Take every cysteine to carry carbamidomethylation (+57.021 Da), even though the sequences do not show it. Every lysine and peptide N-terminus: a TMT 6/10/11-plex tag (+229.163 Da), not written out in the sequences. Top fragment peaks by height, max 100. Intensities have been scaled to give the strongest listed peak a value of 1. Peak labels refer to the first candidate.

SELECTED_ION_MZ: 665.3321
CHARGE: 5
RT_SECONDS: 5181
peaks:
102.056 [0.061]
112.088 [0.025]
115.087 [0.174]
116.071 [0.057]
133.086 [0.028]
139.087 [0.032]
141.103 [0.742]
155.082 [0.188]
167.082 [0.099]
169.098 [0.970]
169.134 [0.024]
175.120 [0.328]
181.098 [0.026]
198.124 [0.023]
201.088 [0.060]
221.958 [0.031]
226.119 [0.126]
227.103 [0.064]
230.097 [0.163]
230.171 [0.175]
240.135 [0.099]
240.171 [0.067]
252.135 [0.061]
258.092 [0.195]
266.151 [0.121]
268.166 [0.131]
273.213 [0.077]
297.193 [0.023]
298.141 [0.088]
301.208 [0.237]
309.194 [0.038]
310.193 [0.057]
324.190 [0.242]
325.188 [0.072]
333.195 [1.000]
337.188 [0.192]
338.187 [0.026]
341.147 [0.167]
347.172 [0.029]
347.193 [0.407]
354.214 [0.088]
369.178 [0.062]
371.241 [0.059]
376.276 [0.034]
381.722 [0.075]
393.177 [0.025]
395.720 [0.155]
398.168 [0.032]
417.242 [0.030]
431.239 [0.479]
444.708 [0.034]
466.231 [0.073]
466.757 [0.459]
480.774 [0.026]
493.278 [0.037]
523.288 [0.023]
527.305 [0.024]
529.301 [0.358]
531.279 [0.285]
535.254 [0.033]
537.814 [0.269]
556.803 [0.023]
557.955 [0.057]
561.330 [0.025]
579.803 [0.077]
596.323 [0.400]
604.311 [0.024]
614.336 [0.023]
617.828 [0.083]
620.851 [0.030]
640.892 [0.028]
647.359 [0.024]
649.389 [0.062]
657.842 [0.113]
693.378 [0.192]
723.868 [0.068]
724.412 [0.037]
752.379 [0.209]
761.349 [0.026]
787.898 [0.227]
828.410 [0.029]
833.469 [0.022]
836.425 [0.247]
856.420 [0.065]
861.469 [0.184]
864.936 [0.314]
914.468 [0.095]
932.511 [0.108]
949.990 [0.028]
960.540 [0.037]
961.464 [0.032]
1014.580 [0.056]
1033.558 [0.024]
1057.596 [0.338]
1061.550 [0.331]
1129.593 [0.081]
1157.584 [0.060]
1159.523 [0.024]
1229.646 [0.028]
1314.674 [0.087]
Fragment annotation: 102.06 [immonium E] | 112.09 [immonium R-NH3] | 175.12 [y_1] | 226.12 [int(GPA)] | 230.17 [whole tag] | 240.14 [int(PAA)] | 266.15 [int(PPA)] | 268.17 [int(PAV)] | 273.21 [a_1] | 298.14 [int(AEP)] | 301.21 [b_1] | 325.19 [int(QPV)] | 337.19 [int(PPAA)] | 341.15 [int(PAGD)] | 354.21 [y_3-NH3] | 369.18 [int(PAAE)] | 371.24 [y_3] | 466.23 [int(PPAAE)] | 480.77 [y_8-NH3++] | 493.28 [int(PAPAVG)] | 527.31 [b_3] | 529.30 [y_9-NH3++] | 537.81 [y_9++] | 557.96 [y_15+++] | 596.32 [b_4-H3PO4] | 617.83 [y_10++] | 657.84 [y_11-NH3++] | 693.38 [b_5-H3PO4] | 723.87 [y_12++] | 724.41 [y_6] | 752.38 [y_13++] | 787.90 [y_14++] | 836.43 [y_15++] | 856.42 [y_16-NH3++] | 861.47 [b_7-H3PO4] | 864.94 [y_16++] | 914.47 [y_17++] | 932.51 [b_8-H3PO4] | 949.99 [y_18++] | 960.54 [y_8-NH3] | 1057.60 [y_9-NH3] | 1061.55 [b_9-H3PO4] | 1159.52 [b_9] | 1229.65 [b_11-H3PO4] | 1314.67 [y_11-NH3]
Proposed peptides:
1. APES[+79.9663]PPAAEPAPAVGPAGDPCPPRQPQPVR - high, 99%
Modified residues: phosphorylation on S4; Formula: C139[13C]4H226N40[15N]O46PS; Precursor error: +2.2 ppm; Matched intensity: 46%; Bond coverage: 15 of 29; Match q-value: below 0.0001; Neutral mass: 3321.624 Da

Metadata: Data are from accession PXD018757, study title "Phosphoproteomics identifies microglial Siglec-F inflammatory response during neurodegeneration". Taxonomy: Mus musculus. Sample details: method: TMT labelled, phosphopeptide enrichment, LC-MS/MS. The peptides result from digestion with trypsin. The method of fragmentation was HCD.